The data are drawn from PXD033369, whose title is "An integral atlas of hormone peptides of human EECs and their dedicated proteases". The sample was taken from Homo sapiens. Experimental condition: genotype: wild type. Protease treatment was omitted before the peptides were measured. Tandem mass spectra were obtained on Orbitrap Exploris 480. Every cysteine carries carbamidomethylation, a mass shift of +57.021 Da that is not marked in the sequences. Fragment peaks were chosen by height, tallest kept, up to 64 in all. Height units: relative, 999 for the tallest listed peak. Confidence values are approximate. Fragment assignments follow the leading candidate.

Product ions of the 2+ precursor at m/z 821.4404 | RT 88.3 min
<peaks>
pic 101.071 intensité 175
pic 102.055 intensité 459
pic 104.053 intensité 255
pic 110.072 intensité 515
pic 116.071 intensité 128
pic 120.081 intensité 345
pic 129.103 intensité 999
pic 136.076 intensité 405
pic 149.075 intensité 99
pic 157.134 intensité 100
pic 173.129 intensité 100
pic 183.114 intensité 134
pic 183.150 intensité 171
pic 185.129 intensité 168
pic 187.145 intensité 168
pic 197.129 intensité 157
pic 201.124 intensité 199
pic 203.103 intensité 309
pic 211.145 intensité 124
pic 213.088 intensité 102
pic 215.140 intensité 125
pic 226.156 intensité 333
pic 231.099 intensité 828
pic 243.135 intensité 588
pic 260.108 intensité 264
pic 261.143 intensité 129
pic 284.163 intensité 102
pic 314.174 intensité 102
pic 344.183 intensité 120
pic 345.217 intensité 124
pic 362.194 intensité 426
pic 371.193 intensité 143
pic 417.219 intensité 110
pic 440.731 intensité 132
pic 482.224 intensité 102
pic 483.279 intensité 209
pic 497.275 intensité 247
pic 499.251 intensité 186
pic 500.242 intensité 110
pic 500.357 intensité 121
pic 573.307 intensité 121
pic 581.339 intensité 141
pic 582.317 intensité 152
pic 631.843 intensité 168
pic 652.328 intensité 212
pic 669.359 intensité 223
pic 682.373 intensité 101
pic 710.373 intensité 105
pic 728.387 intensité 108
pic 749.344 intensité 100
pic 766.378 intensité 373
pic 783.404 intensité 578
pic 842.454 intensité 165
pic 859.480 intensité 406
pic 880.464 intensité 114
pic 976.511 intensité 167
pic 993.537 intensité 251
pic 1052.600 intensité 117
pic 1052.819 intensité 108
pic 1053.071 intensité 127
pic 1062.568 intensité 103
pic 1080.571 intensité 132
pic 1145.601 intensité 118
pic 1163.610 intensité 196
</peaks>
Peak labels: 102.055 immonium E | 157.134 a2+ | 185.129 b2+ | 243.135 y2-H2O+ | 261.143 y2+ | 314.174 b3+ | 344.183 y3-H2O+ | 362.194 y3+ | 482.224 b5-NH3+ | 499.251 b5+ | 652.328 b7-NH3+ | 669.359 b7+ | 766.378 b8-NH3+ | 783.404 b8+ | 859.480 y8+ | 880.464 b9+ | 976.511 b10-NH3+ | 993.537 b10+ | 1062.568 b11-H2O+ | 1080.571 b11+ | 1163.610 b12-H2O+
Candidates:
* LAENAGLNPISTVTEL, almost certain
Elemental formula: C71H120N18O26
Explained intensity: 37%
From protein: T-complex protein 1 subunit delta (CCT4, P50991)
Protein positions: 465-480
Order not shown by the fragments: L1-A2, N4-A5, G6-L7, T12-V13, E15-L16